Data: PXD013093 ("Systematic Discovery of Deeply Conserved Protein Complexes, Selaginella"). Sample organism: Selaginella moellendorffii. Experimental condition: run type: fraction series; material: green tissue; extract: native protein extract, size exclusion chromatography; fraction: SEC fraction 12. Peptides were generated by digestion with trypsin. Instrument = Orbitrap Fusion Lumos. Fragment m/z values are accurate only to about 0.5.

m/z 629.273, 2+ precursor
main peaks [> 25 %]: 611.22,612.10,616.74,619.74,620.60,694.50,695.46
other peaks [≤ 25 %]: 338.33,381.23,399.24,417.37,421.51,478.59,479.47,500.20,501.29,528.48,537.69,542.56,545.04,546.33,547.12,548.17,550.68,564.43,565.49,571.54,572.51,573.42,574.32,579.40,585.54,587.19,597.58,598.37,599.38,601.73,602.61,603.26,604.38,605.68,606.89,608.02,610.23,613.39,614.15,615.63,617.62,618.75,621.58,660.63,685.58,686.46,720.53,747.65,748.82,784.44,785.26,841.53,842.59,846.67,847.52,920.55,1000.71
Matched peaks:
* 338.33 = y2
* 399.24 = b4-18
* 417.37 = b4
* 421.51 = y7^2+
* 546.33 = b5-18
* 564.43 = b5
* 579.40 = y5-18
* 620.60 = precursor-18^2+
* 694.50 = y6
* 695.46 = y6 isotope
* 841.53 = y7
* 842.59 = y7 isotope
* 920.55 = b9
Candidates, best first: {"EGTEFPGSDYR": "90%"}
Chemical formula: C54H76N14O21
Matched intensity: 36%
Backbone bonds with an ion: 3 of 10
Neutral mass: 1256.531 Da